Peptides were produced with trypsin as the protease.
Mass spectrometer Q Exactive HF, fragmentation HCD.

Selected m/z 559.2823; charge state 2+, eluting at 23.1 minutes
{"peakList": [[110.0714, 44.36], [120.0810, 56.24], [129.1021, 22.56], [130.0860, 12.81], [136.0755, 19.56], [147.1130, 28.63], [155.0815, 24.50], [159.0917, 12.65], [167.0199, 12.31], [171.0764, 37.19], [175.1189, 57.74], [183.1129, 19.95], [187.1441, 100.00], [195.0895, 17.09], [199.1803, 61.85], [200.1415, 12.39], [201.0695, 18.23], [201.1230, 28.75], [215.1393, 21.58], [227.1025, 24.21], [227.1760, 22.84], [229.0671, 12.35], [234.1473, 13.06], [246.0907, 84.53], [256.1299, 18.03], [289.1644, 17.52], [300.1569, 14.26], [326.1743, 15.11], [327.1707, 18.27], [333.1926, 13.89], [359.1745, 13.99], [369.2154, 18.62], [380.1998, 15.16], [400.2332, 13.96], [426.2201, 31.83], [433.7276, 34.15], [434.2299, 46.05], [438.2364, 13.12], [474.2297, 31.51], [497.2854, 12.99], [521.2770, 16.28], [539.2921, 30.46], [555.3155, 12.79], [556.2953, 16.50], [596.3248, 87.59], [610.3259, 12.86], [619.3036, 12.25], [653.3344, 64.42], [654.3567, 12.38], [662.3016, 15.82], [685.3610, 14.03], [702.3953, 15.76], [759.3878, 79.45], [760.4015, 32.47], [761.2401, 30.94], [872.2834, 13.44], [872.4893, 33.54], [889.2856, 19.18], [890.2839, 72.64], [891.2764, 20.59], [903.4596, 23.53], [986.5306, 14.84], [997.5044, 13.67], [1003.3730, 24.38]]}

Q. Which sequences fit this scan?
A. MNLYGLHGGR, 0.99

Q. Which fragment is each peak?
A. 175.1189 = y1; 289.1644 = y3; 426.2201 = y4; 596.3248 = y6; 759.3878 = y7; 380.1998 = y7^2; 986.5306 = y9; 246.0907 = b2; 359.1745 = b3; 229.0671 = b2-NH3; 110.0714 = immonium H; 136.0755 = immonium Y

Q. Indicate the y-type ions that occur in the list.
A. y1, y3, y4, y6, y7 and y9.

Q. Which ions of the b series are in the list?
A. b2 and b3.

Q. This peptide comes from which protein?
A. Tenascin XB (TNXB, A0AAA9RSG2), residues 2681 to 2690 (other genes whose proteins hold it: 1).

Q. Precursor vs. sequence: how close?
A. +0.2 ppm, based on a calculated m/z of 559.2822.